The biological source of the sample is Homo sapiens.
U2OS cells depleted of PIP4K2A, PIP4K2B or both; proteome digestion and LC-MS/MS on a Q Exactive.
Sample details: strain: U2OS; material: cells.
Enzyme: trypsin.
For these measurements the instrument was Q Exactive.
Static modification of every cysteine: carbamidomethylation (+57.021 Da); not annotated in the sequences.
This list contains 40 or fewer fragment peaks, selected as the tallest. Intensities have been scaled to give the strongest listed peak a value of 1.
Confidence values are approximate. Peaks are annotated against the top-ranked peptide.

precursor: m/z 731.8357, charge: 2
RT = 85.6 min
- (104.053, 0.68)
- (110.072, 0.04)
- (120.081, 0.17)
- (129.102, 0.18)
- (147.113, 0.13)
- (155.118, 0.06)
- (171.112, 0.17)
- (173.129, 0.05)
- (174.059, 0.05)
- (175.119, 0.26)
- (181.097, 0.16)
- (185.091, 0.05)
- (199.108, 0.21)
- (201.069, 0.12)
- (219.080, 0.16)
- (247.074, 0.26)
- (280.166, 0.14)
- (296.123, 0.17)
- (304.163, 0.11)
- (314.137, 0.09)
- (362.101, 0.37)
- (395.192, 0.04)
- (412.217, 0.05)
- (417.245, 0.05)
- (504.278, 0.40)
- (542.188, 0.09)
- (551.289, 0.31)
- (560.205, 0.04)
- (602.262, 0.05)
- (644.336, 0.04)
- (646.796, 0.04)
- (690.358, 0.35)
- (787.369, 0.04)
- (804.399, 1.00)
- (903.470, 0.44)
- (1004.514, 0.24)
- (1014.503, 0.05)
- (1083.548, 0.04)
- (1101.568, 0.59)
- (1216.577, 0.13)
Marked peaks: 175.12: y1 +R, 304.16: y2 +E, 417.25: y3 +I, 504.28: y4 +S, 690.36: y5 +W, 804.40: y6 +N, 903.47: y7 +V, 1004.51: y8 +T, 1101.57: y9 +P, 551.29: y9 2+, 247.07: b2 +MD, 362.10: b3 +D, 560.21: b5 +PT, 787.37: y6-NH3, 542.19: b5-H2O, 219.08: a2, 171.11: internal PT-CO, 181.10: internal PT-H2O, 199.11: internal PT, 296.12: internal DPT-H2O, 314.14: internal DPT, 412.22: internal PTVN, 104.05: imm. M
First choice: MDDPTVNWSIER - 99%
Elemental formula: C62H95N17O22S
Intensity explained: 82%
Organism: Homo sapiens
Measured neutral mass: 1461.657 Da